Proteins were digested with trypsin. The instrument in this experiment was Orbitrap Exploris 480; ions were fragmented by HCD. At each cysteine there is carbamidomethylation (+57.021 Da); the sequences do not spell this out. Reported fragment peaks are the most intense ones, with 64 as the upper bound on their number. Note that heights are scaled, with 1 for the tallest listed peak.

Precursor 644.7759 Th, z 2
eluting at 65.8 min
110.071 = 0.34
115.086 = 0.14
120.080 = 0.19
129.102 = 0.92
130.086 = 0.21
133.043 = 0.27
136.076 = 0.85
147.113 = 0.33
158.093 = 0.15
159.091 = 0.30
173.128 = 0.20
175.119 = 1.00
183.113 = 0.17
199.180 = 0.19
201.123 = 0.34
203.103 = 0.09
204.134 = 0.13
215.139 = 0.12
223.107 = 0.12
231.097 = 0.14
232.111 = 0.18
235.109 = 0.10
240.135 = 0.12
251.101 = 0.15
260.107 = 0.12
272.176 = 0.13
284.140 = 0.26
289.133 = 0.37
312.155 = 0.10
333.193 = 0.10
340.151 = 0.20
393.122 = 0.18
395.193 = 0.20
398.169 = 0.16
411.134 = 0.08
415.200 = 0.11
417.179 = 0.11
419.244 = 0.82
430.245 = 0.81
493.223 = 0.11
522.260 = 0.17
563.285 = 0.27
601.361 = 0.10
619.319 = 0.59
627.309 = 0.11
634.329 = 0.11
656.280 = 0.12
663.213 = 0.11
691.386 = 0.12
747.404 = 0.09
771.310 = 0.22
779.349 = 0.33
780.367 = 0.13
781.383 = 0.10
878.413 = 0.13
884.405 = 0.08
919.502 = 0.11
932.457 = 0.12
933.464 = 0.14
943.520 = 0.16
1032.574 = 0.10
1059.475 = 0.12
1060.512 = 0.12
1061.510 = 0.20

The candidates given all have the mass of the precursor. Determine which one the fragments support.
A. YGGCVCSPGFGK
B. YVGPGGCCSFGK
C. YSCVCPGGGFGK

YSCVCPGGGFGK (C).

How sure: secure
Assigned peaks:
120.080	immonium F
129.102	y1-H2O
130.086	y1-NH3
133.043	immonium C(cam)
136.076	immonium Y
147.113	y1
204.134	y2
223.107	a2
251.101	b2
333.193	y3-H2O
393.122	b3-H2O
411.134	b3
522.260	y6
619.319	y7
779.349	y8
878.413	y9